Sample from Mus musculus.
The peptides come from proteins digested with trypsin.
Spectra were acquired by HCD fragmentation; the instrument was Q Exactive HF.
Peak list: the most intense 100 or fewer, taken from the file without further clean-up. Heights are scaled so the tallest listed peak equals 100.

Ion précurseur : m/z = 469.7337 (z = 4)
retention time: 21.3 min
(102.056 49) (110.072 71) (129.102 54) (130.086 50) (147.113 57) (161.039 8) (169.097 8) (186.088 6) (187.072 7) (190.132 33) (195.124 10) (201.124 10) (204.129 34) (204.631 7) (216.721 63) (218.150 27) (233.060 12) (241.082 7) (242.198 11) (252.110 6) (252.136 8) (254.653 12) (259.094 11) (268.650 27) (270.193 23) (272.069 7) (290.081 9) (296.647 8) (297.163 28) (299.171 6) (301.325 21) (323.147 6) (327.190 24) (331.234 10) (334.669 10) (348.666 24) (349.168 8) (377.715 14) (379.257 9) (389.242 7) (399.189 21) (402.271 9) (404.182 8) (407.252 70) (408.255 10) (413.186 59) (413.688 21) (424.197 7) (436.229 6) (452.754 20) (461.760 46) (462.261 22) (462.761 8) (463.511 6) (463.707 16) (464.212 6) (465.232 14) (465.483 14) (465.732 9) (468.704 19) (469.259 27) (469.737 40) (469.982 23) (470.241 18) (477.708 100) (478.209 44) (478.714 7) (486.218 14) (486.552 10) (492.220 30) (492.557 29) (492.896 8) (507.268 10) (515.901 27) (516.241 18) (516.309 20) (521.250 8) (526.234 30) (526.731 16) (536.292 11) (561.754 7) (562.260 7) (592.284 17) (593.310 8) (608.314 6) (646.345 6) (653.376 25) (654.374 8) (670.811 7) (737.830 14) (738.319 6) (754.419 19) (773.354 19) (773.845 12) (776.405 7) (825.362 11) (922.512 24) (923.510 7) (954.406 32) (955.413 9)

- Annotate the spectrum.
  - y1, 147.113
- y2, 218.150
- y3, 331.234
- y4, 402.271
- y5, 516.309
- y6, 653.376
- y6²⁺, 327.190
- y7, 754.419
- y7²⁺, 377.715
- y9, 922.512
- y9²⁺, 461.760
- y13²⁺, 670.811
- b2, 270.193
- b3, 407.252
- b3²⁺, 204.129
- b4, 536.292
- b4²⁺, 268.650
- b5, 593.310
- b5²⁺, 297.163
- b6²⁺, 348.666
- b7, 825.362
- b7²⁺, 413.186
- b8, 954.406
- b8²⁺, 477.708
- b9²⁺, 526.234
- b10²⁺, 561.754
- b13²⁺, 737.830
- b13³⁺, 492.220
- b14²⁺, 773.354
- b14³⁺, 515.901
- y1-H2O, 129.102
- y1-NH3, 130.086
- y2-NH3, 201.124
- y9-H2O²⁺, 452.754
- b3-H2O, 389.242
- b3-H2O²⁺, 195.124
- b7-H2O²⁺, 404.182
- a2, 242.198
- a3, 379.257
- parent-H2O⁴⁺, 465.232
- parent-NH3⁴⁺, 465.483
- parent⁴⁺, 469.737
- internal-GC, 161.039
- internal-PA, 169.097
- internal-NA, 186.088
- internal-EG, 187.072
- internal-CE, 233.060
- internal-EE-H2O, 241.082
- internal-HN, 252.110
- internal-EE, 259.094
- internal-EGC-H2O, 272.069
- internal-EGC, 290.081
- internal-NAL, 299.171
- internal-HNA, 323.147
- internal-EPAT, 399.189
- internal-ATHN, 424.197
- internal-HNAL, 436.229
- internal-PATHN, 521.250
- internal-PATHNA, 592.284
- immonium E, 102.056
- immonium H, 110.072
- b3²⁺ iso1, 204.631
- b6²⁺ iso1, 349.168
- b3 iso1, 408.255
- b7²⁺ iso1, 413.688
- y9²⁺ iso1, 462.261
- y9²⁺ iso2, 462.761
- parent-NH3⁴⁺ iso1, 465.732
- b8²⁺ iso1, 478.209
- b8²⁺ iso2, 478.714
- b13³⁺ iso1, 492.557
- b13³⁺ iso2, 492.896
- b9²⁺ iso1, 526.731
- b10²⁺ iso1, 562.260
- y6 iso1, 654.374
- y9 iso1, 923.510
- b8 iso1, 955.413

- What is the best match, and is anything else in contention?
  RIHEGCEEPATHNALAK [99%]